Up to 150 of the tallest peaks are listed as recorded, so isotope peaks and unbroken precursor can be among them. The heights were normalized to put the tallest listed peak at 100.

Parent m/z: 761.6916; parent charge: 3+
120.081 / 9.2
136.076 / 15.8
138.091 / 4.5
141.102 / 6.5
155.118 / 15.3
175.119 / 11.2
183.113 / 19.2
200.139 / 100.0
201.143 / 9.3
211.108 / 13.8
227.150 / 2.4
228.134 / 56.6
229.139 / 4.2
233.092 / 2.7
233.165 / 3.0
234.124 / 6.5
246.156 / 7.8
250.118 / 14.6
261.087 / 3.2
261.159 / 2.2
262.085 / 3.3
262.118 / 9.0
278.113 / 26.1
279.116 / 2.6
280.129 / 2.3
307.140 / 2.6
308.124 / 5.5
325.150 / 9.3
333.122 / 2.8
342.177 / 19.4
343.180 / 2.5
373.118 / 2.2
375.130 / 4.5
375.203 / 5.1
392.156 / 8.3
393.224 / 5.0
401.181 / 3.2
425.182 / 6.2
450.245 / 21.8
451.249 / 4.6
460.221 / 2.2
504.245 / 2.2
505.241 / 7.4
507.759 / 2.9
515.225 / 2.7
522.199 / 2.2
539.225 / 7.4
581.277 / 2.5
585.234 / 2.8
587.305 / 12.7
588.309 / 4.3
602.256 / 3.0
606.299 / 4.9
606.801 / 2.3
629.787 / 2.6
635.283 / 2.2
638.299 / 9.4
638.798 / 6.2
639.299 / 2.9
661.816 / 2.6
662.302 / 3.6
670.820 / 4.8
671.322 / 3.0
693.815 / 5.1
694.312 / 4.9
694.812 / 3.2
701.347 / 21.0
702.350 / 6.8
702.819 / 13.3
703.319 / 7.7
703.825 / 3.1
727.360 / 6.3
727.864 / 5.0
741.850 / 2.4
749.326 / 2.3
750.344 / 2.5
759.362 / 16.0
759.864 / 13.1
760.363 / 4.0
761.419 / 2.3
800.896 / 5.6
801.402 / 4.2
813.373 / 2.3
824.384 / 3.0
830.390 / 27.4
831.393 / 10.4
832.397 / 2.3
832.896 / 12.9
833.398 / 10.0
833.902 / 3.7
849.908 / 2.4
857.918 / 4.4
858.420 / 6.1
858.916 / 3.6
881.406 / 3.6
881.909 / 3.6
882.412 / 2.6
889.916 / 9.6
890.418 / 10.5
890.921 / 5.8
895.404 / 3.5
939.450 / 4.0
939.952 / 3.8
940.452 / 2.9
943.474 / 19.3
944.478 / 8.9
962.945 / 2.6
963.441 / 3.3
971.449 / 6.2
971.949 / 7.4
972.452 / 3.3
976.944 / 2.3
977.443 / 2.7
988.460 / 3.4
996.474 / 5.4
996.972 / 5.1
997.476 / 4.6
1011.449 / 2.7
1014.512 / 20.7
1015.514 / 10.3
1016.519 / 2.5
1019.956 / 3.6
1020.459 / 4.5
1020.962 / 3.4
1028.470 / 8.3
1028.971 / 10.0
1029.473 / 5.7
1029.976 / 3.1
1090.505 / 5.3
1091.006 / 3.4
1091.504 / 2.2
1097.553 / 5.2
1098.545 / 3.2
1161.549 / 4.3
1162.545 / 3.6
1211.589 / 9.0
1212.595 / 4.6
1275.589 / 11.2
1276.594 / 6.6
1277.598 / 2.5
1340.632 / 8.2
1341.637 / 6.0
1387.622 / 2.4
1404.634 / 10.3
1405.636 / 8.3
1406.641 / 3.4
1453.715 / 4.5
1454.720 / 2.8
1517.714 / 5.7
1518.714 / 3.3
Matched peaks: 200.139: a2; 228.134: b2; 830.390: y7; 278.113: internal NY; 450.245: y4; 701.347: y6; 1014.512: y9; 342.177: b3; 943.474: y8; 759.362: y13++; 136.076: imm(Y); 250.118: internal NY-CO; 211.108: b2-NH3; 702.819: y12++; 759.864: y13++ isotope; 832.896: y14++; 587.305: y5; 1275.589: y11; 175.119: y1; 890.418: y15++ isotope; 831.393: y7 isotope; 1404.634: y12; 1015.514: y9 isotope; 833.398: y14++ isotope; 1028.971: y17++ isotope; 889.916: y15++; 638.299: y11++; 325.150: b3-NH3; 201.143: a2 isotope; 120.081: imm(F); 262.118: internal NF; 1211.589: y11-CH4SO; 944.478: y8 isotope; 392.156: internal NYN; 1028.470: y17++; 1405.636: y12 isotope; 1340.632: y12-CH4SO; 246.156: y2; 703.319: y12++ isotope; 505.241: b4; 971.949: y16++ isotope; 539.225: internal NYNF; 702.350: y6 isotope; 1276.594: b11-CH4SO; 234.124: internal NF-CO; 727.360: y13-CH4SO++; 425.182: internal YNF; 971.449: y16++; 638.798: y11++ isotope; 858.420: y15-CH4SO++ isotope; 1341.637: y12-CH4SO isotope; 890.921: y15++ 2nd isotope; 1517.714: y13; 1029.473: y17++ 2nd isotope; 800.896: y14-CH4SO++; 996.474: y17-CH4SO++; 1097.553: y10-CH4SO; 996.972: y17-CH4SO++ isotope; 693.815: y12-H2O++; 375.203: internal NFL; 393.224: y3; 727.864: y13-CH4SO++ isotope; 694.312: y12-H2O++ isotope; 606.299: y11-CH4SO++; 670.820: y12-CH4SO++; 997.476: y17-CH4SO++ 2nd isotope; 1212.595: y11-CH4SO isotope; 451.249: y4 isotope; 1020.459: y17-NH3++ isotope; 1453.715: y13-CH4SO; 857.918: y15-CH4SO++; 588.309: y5 isotope; 1161.549: y10; 801.402: y14-CH4SO++ isotope; 229.139: b2 isotope; 939.450: y16-CH4SO++; 760.363: y13++ 2nd isotope; 939.952: y16-CH4SO++ isotope; 833.902: y14++ 2nd isotope; 1019.956: y17-NH3++; 1162.545: y10 isotope; 881.909: y15-NH3++ isotope; 881.406: y15-NH3++; 858.916: y15-CH4SO++ 2nd isotope; 1406.641: y12 2nd isotope; 1020.962: y17-NH3++ 2nd isotope; 1518.714: b13-CH4SO; 262.085: internal NM[Oxidation]; 972.452: y16++ 2nd isotope; 694.812: y12-H2O++ 2nd isotope; 703.825: y12++ 2nd isotope; 1029.976: y17++ 3rd isotope; 824.384: y14-NH3++; 602.256: b5-NH3; 671.322: y12-CH4SO++ isotope; 233.165: internal FL-CO; 639.299: y11++ 2nd isotope; 940.452: y16-CH4SO++ 2nd isotope; 507.759: y9++; 1454.720: y13-CH4SO isotope; 333.122: internal NM[Oxidation]A; 882.412: y15-NH3++ 2nd isotope; 629.787: y11-NH3++; 279.116: internal NY isotope; 1016.519: y9 2nd isotope; 343.180: b3 isotope; 581.277: y10++; 1277.598: b11-CH4SO isotope; 749.326: b6-NH3; 606.801: y11-CH4SO++ isotope; 832.397: y7 2nd isotope; 261.159: internal FL; 504.245: internal NFLE
Best candidate: NLNYNFLENM[Oxidation]ALENHGFAR - 0.99
Mods: oxidation on M10
Elemental formula: C100H147N29O31S
Protein: Inter-alpha-trypsin inhibitor heavy chain H3 (ITIH3, Q06033)
Residues the ladder does not order: N1-L2

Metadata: Organism(s): Homo sapiens. Sample details: extract: depleted plasma, basic reversed-phase peptide fraction; fraction: 3. Fragmentation by HCD.